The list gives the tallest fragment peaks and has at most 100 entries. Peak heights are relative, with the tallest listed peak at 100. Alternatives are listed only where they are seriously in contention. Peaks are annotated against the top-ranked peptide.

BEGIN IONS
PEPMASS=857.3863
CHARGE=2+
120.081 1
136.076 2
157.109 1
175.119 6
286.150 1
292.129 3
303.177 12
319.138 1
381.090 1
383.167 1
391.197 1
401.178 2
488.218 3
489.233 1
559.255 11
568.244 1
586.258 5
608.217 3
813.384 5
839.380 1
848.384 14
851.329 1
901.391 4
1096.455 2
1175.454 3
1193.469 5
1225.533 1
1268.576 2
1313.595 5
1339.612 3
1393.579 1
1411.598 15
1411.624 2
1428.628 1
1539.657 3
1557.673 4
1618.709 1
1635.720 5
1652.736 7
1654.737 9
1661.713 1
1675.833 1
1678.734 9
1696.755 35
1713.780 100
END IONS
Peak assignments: y1 175.119 | y2 303.177 | b4 489.233 | b10 1225.533 | b11 1411.598 | b12 1539.657 | y1-18 157.109 | y2-17 286.150 | b11-18 1393.579 | parent-18^2 848.384 | parent 1713.780 | imm F 120.081
Ranked matches:
1. PFM[Oxidation]PFISEEMWQR | 25%
2. PFMPFISEEM[Oxidation]WQR | 5%
3. anything else | 70%
Observed mass: 1712.758 Da

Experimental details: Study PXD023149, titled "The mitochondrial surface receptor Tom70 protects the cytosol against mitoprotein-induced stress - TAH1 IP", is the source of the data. Sample source (organism): Saccharomyces cerevisiae. Recorded for this sample: material: cell lysate; extract: GFP-Trap immunoprecipitate. The proteins underwent trypsin digestion. Data acquired on Q Exactive HF. Charge deconvolution was applied to those fragments whose charge was readable.